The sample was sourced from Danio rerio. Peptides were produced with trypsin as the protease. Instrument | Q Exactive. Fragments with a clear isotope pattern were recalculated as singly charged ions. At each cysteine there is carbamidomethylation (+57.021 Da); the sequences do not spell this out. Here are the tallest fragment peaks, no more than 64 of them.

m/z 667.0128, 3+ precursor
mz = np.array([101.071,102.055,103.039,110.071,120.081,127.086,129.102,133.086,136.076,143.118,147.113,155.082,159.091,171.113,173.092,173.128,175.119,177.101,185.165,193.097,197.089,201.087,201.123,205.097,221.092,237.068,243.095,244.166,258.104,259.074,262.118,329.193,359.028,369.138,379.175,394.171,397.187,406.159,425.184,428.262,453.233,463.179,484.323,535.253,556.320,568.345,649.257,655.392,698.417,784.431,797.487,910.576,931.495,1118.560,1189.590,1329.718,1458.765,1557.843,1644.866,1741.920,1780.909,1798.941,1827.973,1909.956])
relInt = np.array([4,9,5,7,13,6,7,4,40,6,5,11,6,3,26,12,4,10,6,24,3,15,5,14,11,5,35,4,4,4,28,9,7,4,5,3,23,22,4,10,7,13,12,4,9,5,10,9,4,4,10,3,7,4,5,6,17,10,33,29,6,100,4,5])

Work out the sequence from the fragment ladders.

The 3+ precursor ion, m/z 667.0128, has neutral mass 1998.017 Da.

y fragments, read from the C-terminus, starting with one water and one proton (19.018):
y1 175.119: +156.101 = R
y3 329.193: +154.074 = a gap, perhaps G + P
y4 428.262: +99.069 = V
y5 556.320: +128.058 = Q
y6 655.392: +99.072 = V
y7 784.431: +129.039 = E
y8 931.495: +147.064 = F
y(n) 1329.718: +398.223 = a stretch of undetermined residues
y(n) 1458.765: +129.047 = E
y(n) 1557.843: +99.078 = V
y(n) 1644.866: +87.023 = S
y(n) 1741.920: +97.054 = P
y(n) 1798.941: +57.021 = G
Step from the final y ion to the whole peptide (MH+): 200.08 = a gap, perhaps A + E

b ladder (N-terminus first), start = proton (1.007):
b2 201.087: +200.080 = a gap, perhaps A + E
b3 258.104: +57.017 = G

That gives <200.080>GPSVE<398.223>FEVQV<154.074>R; these steps do not settle the rest.

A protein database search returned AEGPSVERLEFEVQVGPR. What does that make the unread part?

AE accounts for the 200.080 gap (calc. 200.080).
RLE accounts for the 398.223 gap (calc. 398.228).
GP accounts for the 154.074 gap (calc. 154.074).
Peptide mass: 1998.017 Da (calculated).

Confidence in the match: 99%
Interpreted peaks:
101.071  imm Q
102.055  imm E
120.081  imm F
127.086  internal-GP-CO
155.082  internal-GP
173.092  a(2)
175.119  y(1)
201.087  b(2)
258.104  b(3)
329.193  y(3)
406.159  internal-EFE
428.262  y(4)
556.320  y(5)
655.392  y(6)
784.431  y(7)
931.495  y(8)
1329.718  y(11)
1458.765  y(12)
1557.843  y(13)
1644.866  y(14)
1741.920  y(15)
1798.941  y(16)
1909.956  y(17)-H2O